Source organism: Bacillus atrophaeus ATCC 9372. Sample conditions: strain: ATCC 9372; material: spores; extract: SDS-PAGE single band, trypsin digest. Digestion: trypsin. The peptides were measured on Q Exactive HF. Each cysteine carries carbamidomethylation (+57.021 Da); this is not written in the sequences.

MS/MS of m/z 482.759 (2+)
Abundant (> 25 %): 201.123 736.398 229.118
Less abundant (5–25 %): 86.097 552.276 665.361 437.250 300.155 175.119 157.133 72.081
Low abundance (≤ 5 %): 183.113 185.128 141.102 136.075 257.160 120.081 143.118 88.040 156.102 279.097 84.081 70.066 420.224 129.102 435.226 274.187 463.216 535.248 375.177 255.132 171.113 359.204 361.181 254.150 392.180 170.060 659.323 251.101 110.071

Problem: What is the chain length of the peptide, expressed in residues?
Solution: It contains 8 residues.

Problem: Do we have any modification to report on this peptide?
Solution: None to report.

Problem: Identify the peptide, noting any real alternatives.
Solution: DLALDYVR (high, 99%)

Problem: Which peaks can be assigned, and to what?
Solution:
Imm-V	72.081
Imm-L/I	86.097
a1	88.040
Imm-Y	136.075
internal-LA-28	157.133
y1	175.119
internal-LA	185.128
a2	201.123
b2	229.118
internal-DY-28	251.101
y2-17	257.160
y2	274.187
internal-DY	279.097
b3	300.155
internal-LDY	392.180
y3-17	420.224
y3	437.250
internal-ALDY	463.216
y4-17	535.248
y4	552.276
y5	665.361
y6	736.398

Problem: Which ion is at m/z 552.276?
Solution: m/z 552.276 is labelled y4, which refers to the last 4 residues (DYVR), charge 1+.

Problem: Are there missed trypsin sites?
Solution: Count: 0.